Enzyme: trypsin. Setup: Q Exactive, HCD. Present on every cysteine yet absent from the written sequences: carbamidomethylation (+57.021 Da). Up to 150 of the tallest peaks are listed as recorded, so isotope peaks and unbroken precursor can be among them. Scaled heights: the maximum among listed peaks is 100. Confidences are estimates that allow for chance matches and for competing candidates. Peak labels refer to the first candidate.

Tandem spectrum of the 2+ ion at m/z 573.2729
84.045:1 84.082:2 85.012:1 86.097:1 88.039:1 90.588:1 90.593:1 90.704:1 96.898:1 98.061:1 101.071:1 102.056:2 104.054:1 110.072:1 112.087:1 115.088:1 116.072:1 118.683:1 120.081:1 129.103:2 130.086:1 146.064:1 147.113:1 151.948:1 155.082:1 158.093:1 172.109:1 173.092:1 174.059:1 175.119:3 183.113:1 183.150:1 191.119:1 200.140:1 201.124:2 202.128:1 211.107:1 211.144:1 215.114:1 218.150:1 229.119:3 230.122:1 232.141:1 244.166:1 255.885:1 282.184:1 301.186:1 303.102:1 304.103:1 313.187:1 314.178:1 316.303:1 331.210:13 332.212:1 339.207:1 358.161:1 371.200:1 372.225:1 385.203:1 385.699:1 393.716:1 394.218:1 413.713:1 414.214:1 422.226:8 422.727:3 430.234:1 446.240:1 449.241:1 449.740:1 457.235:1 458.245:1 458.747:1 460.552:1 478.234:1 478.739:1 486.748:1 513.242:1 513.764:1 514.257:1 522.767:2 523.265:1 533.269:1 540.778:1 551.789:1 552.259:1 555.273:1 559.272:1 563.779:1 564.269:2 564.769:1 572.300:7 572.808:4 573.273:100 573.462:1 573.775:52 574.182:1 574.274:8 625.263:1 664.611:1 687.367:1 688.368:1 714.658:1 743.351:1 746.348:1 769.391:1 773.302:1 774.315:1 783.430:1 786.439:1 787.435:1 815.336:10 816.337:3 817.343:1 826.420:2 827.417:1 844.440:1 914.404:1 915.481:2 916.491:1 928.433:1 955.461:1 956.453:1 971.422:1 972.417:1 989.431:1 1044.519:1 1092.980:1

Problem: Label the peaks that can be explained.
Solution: 84.045: imm. E-H2O, 88.039: imm. D, 102.056: imm. E, 104.054: imm. M, 112.087: imm. R-NH3, 146.064: a_1, 155.082: int. GP, 158.093: y_1-NH3, 174.059: b_1, 175.119: y_1, 215.114: y_2-NH3, 232.141: y_2, 303.102: b_2, 304.103: b_2 13C, 331.210: y_3, 332.212: y_3 13C, 385.203: y_7-NH3 2+, 393.716: y_7 2+, 394.218: y_7 2+ 13C, 413.713: y_8-NH3 2+, 414.214: y_8-NH3 2+ 13C, 422.226: y_8 2+, 422.727: y_8 2+ 13C, 446.240: y_4, 478.234: y_9-NH3 2+, 478.739: y_9-NH3 2+ 13C, 486.748: y_9 2+, 533.269: y_5, 564.269: p-H2O 2+, 564.769: p-H2O 2+ 13C, 573.273: p 2+, 573.775: p 2+ 13C, 574.274: p 2+ 13C2, 769.391: y_7-NH3, 815.336: b_7, 816.337: b_7 13C, 817.343: b_7 13C2, 826.420: y_8-NH3, 827.417: y_8-NH3 13C, 914.404: b_8, 955.461: y_9-NH3, 971.422: b_9, 972.417: b_9 13C

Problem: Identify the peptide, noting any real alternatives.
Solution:
- [+42.0106]-MEGPRSDVGR [almost certain]

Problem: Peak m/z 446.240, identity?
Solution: mz=446.240; ion=y_4; description=the last 4 residues (DVGR), charge 1+

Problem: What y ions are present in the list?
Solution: y1, y2, y3, y4, y5, y7, y8 and y9.

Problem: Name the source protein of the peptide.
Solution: Protein-glutamine gamma-glutamyltransferase K (Tgm1, Q9JLF6), residues 1 to 10.